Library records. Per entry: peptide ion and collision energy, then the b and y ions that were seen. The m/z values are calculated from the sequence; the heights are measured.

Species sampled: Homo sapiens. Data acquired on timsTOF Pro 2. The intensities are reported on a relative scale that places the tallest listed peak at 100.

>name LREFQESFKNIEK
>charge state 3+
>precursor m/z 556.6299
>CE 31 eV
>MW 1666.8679
[270.192, 28] b2; [316.192, 60] y5++; [337.685, 30] b5++
[389.239, 52] y3; [389.727, 56] y6++; [399.235, 67] b3
[433.243, 50] y7++; [503.282, 100] y4; [546.303, 44] b4
[583.304, 10] b9++; [631.377, 45] y5; [635.327, 20] y10++
[640.325, 57] b10++; [674.362, 74] b5; [696.867, 35] b11++
[761.388, 8] b12++; [778.446, 8] y6; [803.405, 93] b6
[865.478, 49] y7; [890.437, 38] b7; [994.520, 22] y8
[1037.505, 7] b8; [1165.600, 28] b9; [1279.643, 28] b10
$$$$

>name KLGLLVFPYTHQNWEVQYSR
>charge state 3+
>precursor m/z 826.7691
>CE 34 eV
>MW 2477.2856
[412.292, 41] b4; [425.214, 37] y3; [434.786, 15] b8++
[525.376, 38] b5; [553.273, 30] y4; [605.286, 30] y9++
[624.444, 73] b6; [652.341, 79] y5; [673.815, 17] y10++
[699.401, 59] b12++; [724.339, 30] y11++; [756.422, 28] b13++
[771.513, 15] b7; [781.384, 45] y6; [805.871, 65] y12++
[849.462, 35] b14++; [854.397, 100] y13++; [913.983, 82] b15++
[927.932, 37] y14++; [967.463, 49] y7; [977.466, 59] y15++
[1027.547, 15] b17++; [1034.008, 49] y16++; [1081.506, 45] y8
[1090.550, 51] y17++; [1109.078, 73] b18++; [1119.061, 96] y18++
[1132.677, 14] b10; [1175.603, 70] y19++; [1269.735, 18] b11
$$$$

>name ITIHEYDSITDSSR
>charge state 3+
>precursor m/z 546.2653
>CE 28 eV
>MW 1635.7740
[349.183, 29] y3; [436.711, 30] b7++; [464.210, 27] y4
[465.282, 34] b4; [565.258, 100] y5; [594.325, 21] b5
[655.286, 71] y11++; [757.388, 29] b6; [765.374, 17] y7
[872.415, 10] b7; [959.447, 21] b8; [1043.464, 17] y9
$$$$

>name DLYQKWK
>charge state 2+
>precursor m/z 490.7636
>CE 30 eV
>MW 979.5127
[229.118, 39] b2; [333.192, 100] y2; [392.182, 25] b3
[461.287, 42] y3; [520.240, 10] b4; [589.346, 87] y4
[752.409, 48] y5; [834.414, 20] b6
$$$$